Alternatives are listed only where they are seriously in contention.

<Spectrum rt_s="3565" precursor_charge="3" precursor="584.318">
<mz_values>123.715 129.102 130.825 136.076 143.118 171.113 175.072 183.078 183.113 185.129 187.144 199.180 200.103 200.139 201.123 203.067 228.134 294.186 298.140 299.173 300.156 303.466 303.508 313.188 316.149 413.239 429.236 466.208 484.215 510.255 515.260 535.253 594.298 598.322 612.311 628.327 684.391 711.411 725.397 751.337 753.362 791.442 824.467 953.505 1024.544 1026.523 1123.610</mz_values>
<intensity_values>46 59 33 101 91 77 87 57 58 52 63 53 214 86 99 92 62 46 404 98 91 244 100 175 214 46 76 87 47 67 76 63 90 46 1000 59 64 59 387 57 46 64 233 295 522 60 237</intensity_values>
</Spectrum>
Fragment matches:
* 515.260 = y5
* 612.311 = y6
* 725.397 = y7
* 824.467 = y8
* 953.505 = y9
* 1024.544 = y10
* 1123.610 = y11
* 203.067 = b2
* 316.149 = b3
* 429.236 = b4
* 628.327 = b6
* 129.102 = y1-H2O
* 594.298 = y6-H2O
* 298.140 = b3-H2O
* 175.072 = a2
* 143.118 = internal VA-CO
* 171.113 = internal VA
* 183.113 = internal SL-H2O
* 185.129 = internal LA
* 200.103 = internal AQ
* 200.139 = internal QV-CO
* 201.123 = internal SL
* 228.134 = internal QV
* 299.173 = internal AQV
* 300.156 = internal VAE
* 313.188 = internal LAQ
* 413.239 = internal AEVL
* 466.208 = internal PSSGH
Top hit: DSLLAQVAEVLPSSGHK - confident
Modifications: none | Calculated mass: 1749.9261 Da | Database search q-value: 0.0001

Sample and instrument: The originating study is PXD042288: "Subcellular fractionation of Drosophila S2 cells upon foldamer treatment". The material is from Drosophila melanogaster. Sample conditions: material: cultured cells; medium: Schneider's Drosophila medium; time: 48 h. Digestion protease: trypsin. MS instrument: Q Exactive HF | fragmentation: HCD.